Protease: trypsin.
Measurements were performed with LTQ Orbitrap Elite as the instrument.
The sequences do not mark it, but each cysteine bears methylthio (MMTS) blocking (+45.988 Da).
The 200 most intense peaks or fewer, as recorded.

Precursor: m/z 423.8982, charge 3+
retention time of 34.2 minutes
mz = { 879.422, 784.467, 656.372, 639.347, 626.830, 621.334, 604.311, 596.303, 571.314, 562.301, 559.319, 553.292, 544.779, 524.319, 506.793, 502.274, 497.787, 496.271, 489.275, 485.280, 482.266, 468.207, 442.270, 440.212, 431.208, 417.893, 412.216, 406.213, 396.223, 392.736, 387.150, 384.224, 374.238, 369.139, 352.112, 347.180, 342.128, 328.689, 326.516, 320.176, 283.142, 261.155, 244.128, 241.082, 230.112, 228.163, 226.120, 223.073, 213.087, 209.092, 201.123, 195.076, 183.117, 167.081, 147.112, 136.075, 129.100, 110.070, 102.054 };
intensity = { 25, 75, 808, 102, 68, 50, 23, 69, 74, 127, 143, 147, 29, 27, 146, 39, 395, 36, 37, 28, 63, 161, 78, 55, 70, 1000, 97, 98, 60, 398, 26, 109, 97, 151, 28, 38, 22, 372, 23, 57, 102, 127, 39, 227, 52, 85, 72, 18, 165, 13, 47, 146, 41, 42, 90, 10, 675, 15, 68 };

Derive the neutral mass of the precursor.
Neutral mass = 3 × (m/z − 1.00728) = 1268.673 Da.

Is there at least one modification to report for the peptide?
No, there is none to report.

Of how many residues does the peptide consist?
11 residues long.

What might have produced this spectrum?
QEEVKPGQINK, probability 99%

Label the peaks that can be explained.
- 102.054: imm. E
- 147.112: y1
- 230.112: a2
- 241.082: b2-NH3
- 244.128: y2-NH3
- 261.155: y2
- 283.142: PGQ internal
- 320.176: y6-NH3++
- 328.689: y6++
- 347.180: b6-H2O++
- 369.139: b3-H2O
- 374.238: y3
- 384.224: y7-NH3++
- 387.150: b3
- 392.736: y7++
- 396.223: PGQI internal
- 417.893: prec-H2O+++
- 440.212: b8-NH3++
- 442.270: y8++
- 468.207: b4-H2O
- 497.787: y9-H2O++
- 506.793: y9++
- 559.319: y5
- 571.314: y10++
- 596.303: b5-H2O
- 639.347: y6-NH3
- 656.372: y6
- 784.467: y7
- 879.422: b8-NH3

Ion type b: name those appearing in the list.
b3.

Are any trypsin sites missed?
No missed cleavages.

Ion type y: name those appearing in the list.
y1, y2, y3, y5, y6, y7, y8, y9 and y10.